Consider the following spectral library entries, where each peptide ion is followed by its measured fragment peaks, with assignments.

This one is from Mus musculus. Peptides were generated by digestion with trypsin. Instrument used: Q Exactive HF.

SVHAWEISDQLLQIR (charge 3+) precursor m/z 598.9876
101.071: 21% imm Q, 102.055: 21% imm E, 109.028: 33%, 110.072: 41% imm H, 120.081: 32%,
129.103: 21%, 130.065: 15%, 133.086: 92%, 136.076: 29%, 153.054: 20%,
156.076: 16%, 159.092: 32% imm W, 175.119: 33% y1, 177.112: 23%, 195.123: 34%,
199.181: 20%, 201.123: 37% internal-IS, 203.066: 14% internal-SD, 239.149: 50%, 253.130: 24%,
283.174: 35%, 288.201: 20% y2, 324.167: 17% b3, 327.200: 24%, 371.228: 19%,
387.185: 15%, 395.204: 26% b4, 416.262: 50% y3, 447.258: 32%, 529.346: 100% y4,
567.303: 22%, 581.281: 17% b5, 611.327: 15%, 642.432: 54% y5, 690.355: 16% b12(2+),
710.325: 56% b6, 770.483: 18% y6, 777.387: 25%, 823.407: 19% b7, 972.538: 19% y8
Probability correct: 99%

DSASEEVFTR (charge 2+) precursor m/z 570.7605
110.072: 16%, 120.081: 18% imm F, 129.102: 34%, 136.076: 29%, 147.113: 17%,
171.113: 8%, 175.071: 41% a2, 175.119: 46% y1, 185.055: 55% b2-H2O, 185.165: 10%,
201.123: 9%, 203.066: 32% b2, 214.999: 20%, 246.156: 27%, 255.145: 8%,
256.092: 46% b3-H2O, 272.123: 15%, 344.144: 8%, 375.197: 16%, 423.236: 29% y3,
440.942: 8%, 476.246: 52%, 504.247: 9% y9-H2O(2+), 513.253: 35% y9(2+), 514.975: 19%,
522.303: 29% y4, 552.844: 16%, 558.841: 49%, 559.090: 100%, 563.098: 10%,
589.329: 8%, 646.349: 24%, 651.345: 40% y5, 690.429: 10%, 729.762: 18%,
730.096: 25%, 769.381: 26%, 780.387: 47% y6, 867.419: 85% y7, 938.457: 38% y8
Probability correct: 99%

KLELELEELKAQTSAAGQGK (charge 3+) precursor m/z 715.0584
102.055: 5% imm E, 120.081: 6%, 129.102: 100% y1-H2O, 136.075: 5%, 143.117: 6%,
147.113: 7% y1, 173.128: 5%, 201.123: 5%, 204.134: 12% y2, 211.118: 4%,
215.138: 4% internal-LE-CO, 242.185: 5% b2, 243.133: 4% internal-LE, 279.133: 19%, 389.214: 6% y4,
460.249: 5% y5, 487.766: 4%, 523.778: 6% y11(2+), 544.258: 24%, 580.320: 6% y12(2+),
613.352: 5% b5, 618.320: 27% y7, 648.872: 6% b11(2+), 709.381: 19%, 719.366: 16% y8,
741.366: 5%, 830.934: 7%, 847.426: 4% y9, 854.449: 6%, 861.438: 12%,
886.969: 7% y17(2+), 887.474: 12% y17(2+)+i, 918.466: 25% y10, 951.496: 22% y18(2+), 984.521: 5% b8,
1008.038: 6% y19(2+), 1046.551: 7% y11, 1097.612: 7% b9, 1169.555: 14%, 1894.861: 4%
Probability correct: 99%